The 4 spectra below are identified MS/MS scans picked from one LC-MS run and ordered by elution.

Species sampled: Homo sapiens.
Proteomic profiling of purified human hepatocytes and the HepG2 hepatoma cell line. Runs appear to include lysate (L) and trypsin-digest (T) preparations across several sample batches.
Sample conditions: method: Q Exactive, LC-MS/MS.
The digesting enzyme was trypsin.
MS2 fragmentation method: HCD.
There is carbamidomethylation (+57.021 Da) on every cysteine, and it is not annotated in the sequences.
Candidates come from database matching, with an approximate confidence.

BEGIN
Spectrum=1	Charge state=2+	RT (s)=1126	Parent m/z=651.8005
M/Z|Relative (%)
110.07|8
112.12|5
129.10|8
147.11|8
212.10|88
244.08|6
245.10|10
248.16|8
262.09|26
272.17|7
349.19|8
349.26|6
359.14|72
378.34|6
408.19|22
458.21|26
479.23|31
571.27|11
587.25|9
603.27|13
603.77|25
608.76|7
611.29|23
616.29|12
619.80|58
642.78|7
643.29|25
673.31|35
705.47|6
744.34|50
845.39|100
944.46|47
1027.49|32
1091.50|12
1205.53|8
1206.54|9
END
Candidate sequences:
  PNM(ox)VTAGHACTK, 99%
Mods: oxidation on M3
Peak labels: 110.07 -> immonium H, 129.10 -> y1-H2O, 147.11 -> y1, 212.10 -> b2, 248.16 -> y2, 262.09 -> int(NM(ox)), 359.14 -> b3, 408.19 -> y3, 458.21 -> b4, 479.23 -> y4, 603.27 -> y11 2+, 616.29 -> y5, 619.80 -> precursor-CH4SO 2+, 643.29 -> precursor-NH3 2+, 673.31 -> y6, 744.34 -> y7, 845.39 -> y8, 944.46 -> y9, 1027.49 -> y10-CH4SO, 1091.50 -> y10, 1205.53 -> y11, 1206.54 -> y11 13C

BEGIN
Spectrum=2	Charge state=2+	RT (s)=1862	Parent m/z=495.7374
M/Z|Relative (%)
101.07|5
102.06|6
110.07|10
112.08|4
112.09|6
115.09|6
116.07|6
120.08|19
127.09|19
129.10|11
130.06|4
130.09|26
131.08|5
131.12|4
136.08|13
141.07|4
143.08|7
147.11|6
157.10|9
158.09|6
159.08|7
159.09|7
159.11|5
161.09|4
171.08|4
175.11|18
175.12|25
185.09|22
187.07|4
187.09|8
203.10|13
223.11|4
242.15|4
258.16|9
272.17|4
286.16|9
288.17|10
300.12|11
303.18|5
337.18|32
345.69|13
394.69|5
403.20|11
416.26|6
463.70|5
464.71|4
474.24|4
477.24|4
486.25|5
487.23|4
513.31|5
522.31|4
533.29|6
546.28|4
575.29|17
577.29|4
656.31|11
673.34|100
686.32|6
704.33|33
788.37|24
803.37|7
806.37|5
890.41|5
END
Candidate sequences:
  TTDPCLQR, 98%
Mods: only the fixed ones
Peak labels: 101.07 -> immonium Q, 112.09 -> immonium R-NH3, 158.09 -> y1-NH3, 175.11 -> a2, 175.12 -> y1, 185.09 -> b2-H2O, 203.10 -> b2, 242.15 -> int(LQ), 300.12 -> b3-H2O, 303.18 -> y2, 337.18 -> y5 2+, 394.69 -> y6 2+, 416.26 -> y3, 673.34 -> y5, 788.37 -> y6

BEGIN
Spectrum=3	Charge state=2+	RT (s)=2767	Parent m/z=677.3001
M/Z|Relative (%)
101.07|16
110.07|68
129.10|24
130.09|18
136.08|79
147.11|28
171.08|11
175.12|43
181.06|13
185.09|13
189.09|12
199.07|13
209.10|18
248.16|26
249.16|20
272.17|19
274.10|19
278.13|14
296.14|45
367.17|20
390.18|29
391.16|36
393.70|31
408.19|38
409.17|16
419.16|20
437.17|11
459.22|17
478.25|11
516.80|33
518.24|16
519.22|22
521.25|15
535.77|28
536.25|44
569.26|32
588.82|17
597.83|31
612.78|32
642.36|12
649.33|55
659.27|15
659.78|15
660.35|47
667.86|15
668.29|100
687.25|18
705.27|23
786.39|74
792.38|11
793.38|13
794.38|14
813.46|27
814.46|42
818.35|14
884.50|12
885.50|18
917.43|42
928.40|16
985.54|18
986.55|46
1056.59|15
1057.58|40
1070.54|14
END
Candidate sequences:
  ESGYMHIQCTK, 99%
Mods: only the fixed ones
Peak labels: 101.07 -> immonium Q, 110.07 -> immonium H, 129.10 -> y1-H2O, 130.09 -> y1-NH3, 136.08 -> immonium Y, 147.11 -> y1, 189.09 -> a2, 199.07 -> b2-H2O, 248.16 -> y2, 274.10 -> b3, 390.18 -> y3-H2O, 391.16 -> y3-NH3, 393.70 -> y6 2+, 408.19 -> y3, 409.17 -> a4, 419.16 -> b4-H2O, 437.17 -> b4, 459.22 -> y7 2+, 518.24 -> y4-H2O, 519.22 -> y4-NH3, 536.25 -> y4, 569.26 -> y9 2+, 612.78 -> y10 2+, 649.33 -> y5, 668.29 -> precursor-H2O 2+, 687.25 -> b6-H2O, 705.27 -> b6, 786.39 -> y6, 818.35 -> b7, 917.43 -> y7, 928.40 -> b8-H2O

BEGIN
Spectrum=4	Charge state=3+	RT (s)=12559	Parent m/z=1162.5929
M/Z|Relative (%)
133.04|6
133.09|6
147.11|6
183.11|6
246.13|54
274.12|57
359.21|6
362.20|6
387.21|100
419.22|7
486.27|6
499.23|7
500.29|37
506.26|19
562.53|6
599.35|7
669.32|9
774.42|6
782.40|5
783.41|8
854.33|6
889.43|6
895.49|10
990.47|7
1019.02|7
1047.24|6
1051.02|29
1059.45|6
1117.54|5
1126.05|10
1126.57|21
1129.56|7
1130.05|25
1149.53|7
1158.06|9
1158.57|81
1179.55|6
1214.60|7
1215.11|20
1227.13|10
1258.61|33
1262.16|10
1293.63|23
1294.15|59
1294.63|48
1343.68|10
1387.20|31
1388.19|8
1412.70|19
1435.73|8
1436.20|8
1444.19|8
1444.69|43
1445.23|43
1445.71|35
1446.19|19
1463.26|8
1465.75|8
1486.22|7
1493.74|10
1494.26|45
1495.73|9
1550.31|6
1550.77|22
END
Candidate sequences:
  CLLLVDSVASLGGTPLYM(ox)DRQGIDILYSGSQK, 90%
Mods: oxidation on M18
Peak labels: 133.04 -> a1, 147.11 -> y1, 246.13 -> a2, 274.12 -> b2, 359.21 -> a3, 362.20 -> y3, 387.21 -> b3, 419.22 -> y4, 500.29 -> b4, 506.26 -> y5, 599.35 -> b5, 669.32 -> y6, 782.40 -> y7, 783.41 -> b7-H2O, 895.49 -> y8, 1129.56 -> y20 2+, 1158.06 -> y21 2+, 1214.60 -> y22 2+, 1293.63 -> y24 2+, 1343.68 -> b25-H2O 2+, 1444.19 -> y27 2+, 1465.75 -> b15-H2O, 1493.74 -> y28 2+, 1550.31 -> y29 2+